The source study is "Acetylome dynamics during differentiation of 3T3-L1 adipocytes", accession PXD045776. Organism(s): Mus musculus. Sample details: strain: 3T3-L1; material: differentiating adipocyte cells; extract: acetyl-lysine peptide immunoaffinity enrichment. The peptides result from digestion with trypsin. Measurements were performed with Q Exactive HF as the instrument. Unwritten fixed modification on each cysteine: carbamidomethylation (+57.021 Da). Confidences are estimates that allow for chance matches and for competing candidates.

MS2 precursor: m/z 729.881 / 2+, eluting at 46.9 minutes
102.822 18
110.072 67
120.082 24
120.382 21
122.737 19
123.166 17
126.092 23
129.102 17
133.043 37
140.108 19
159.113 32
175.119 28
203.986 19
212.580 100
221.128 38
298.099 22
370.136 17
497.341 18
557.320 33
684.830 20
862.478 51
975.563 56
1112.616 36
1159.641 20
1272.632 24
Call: SVCHLQK[Propionyl]VFER, likely, 80% / none of these, long shot, 20%
Neutral mass: 1457.747 Da
Peaks accounted for: immonium H 110.072, immonium F 120.082, immonium C(cam) 133.043, a2 159.113, y1 175.119, internal CH 298.099, y6 862.478, y7 975.563, y8 1112.616, y9 1272.632